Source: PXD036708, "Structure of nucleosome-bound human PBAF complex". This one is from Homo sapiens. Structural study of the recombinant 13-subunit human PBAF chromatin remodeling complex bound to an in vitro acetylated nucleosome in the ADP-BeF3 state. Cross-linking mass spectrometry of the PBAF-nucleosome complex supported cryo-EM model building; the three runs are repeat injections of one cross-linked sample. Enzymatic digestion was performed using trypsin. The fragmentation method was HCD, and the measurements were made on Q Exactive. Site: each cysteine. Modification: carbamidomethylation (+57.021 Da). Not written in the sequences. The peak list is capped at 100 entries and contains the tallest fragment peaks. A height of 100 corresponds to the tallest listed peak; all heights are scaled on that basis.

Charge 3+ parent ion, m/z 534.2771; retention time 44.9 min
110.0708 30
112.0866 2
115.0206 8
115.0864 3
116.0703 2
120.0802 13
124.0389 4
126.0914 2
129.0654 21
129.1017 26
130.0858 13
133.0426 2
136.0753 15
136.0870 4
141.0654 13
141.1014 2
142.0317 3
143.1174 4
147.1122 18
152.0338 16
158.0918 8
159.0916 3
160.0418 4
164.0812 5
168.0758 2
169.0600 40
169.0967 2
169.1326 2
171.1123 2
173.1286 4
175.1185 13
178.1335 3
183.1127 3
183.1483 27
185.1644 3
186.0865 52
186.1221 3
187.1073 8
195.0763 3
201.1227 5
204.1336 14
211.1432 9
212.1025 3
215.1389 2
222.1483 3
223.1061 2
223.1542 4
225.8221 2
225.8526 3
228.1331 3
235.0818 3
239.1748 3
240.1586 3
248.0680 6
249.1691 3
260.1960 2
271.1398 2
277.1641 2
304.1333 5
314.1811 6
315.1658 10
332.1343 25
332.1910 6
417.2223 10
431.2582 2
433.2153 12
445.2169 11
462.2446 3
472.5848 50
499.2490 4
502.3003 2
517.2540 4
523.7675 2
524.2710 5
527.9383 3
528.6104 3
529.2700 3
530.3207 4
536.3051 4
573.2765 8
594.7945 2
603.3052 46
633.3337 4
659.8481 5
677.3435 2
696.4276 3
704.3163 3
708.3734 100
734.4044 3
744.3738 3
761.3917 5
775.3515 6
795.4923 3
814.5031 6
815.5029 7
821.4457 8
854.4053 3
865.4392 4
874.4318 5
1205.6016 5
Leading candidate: GQPLPD[Dehydrated]HLQMAVQGK
Confidence in the match: good, 85%
Modified residues: dehydration on D6
Chemical formula: C70H113N21O20S
Monoisotopic mass: 1599.8191 Da
Error: -6.0 ppm
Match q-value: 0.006
Source protein: SWI/SNF-related matrix-associated actin-dependent regulator of chromatin subfamily A member 4 (SMARCA4, P51532)
Location: 193-207
Taxon: Homo sapiens
Residues the ladder does not order: G1-Q2, P5-L8
Peak identities:
110.0708,imm(H)
129.1017,y1-H2O
130.0858,y1-NH3
143.1174,AV-CO internal
147.1122,y1
158.0918,a2
168.0758,b2-H2O
169.0600,b2-NH3
171.1123,AV internal
183.1483,PL-CO internal
186.0865,b2
186.1221,y2-H2O
187.1073,y2-NH3
195.0763,PD[Dehydrated] internal
204.1336,y2
211.1432,PL internal
228.1331,VQ internal
235.0818,D[Dehydrated]H internal
314.1811,y3-H2O
315.1658,y3-NH3
332.1343,PD[Dehydrated]H internal
332.1910,y3
431.2582,y4
445.2169,LPD[Dehydrated]H internal
472.5848,y13^3
502.3003,y5
573.2765,PD[Dehydrated]HLQ internal
594.7945,y11-NH3^2
603.3052,y11^2
633.3337,y6
659.8481,y12^2
704.3163,PD[Dehydrated]HLQM internal
708.3734,y13^2
744.3738,y7-NH3
761.3917,y7
1205.6016,y11